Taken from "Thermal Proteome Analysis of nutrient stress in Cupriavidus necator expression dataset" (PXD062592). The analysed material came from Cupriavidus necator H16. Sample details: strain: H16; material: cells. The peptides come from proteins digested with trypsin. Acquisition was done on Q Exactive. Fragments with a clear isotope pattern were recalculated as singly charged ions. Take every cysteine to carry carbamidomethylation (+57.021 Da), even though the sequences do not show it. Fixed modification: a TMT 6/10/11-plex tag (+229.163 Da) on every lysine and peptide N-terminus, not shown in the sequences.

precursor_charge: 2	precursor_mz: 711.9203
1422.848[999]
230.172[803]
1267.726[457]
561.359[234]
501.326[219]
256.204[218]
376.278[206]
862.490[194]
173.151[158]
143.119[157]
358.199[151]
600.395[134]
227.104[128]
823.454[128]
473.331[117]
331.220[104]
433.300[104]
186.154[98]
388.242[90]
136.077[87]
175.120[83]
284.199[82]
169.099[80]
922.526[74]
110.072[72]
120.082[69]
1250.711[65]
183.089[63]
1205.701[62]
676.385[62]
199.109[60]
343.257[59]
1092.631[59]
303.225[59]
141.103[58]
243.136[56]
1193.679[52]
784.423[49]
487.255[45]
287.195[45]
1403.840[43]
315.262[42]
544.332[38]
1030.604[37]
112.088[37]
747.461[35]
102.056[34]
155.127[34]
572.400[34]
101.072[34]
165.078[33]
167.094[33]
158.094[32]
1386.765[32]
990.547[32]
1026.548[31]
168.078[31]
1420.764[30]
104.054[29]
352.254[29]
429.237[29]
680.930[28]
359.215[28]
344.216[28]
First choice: TGLVFDQGK
Estimated probability: 99%
Runners-up: none close
Molecular formula: C59[13C]8H109N13[15N]2O18
Precursor mass error: -1.7 ppm
Explained intensity: 56%
Neutral mass: 1421.826 Da
Peptide ends: one end was not made by the enzyme
Order taken from the database: none
Peaks accounted for:
1422.848,parent
230.172,cleaved tag
561.359,y3
501.326,b3
376.278,y1
862.490,b6
600.395,b4
823.454,y5
473.331,a3
331.220,b1
433.300,y2
388.242,b2
922.526,y6
120.082,immonium F
676.385,y4
1092.631,y8
303.225,a1
544.332,y3-NH3
747.461,b5
572.400,a4
101.072,immonium Q
990.547,b7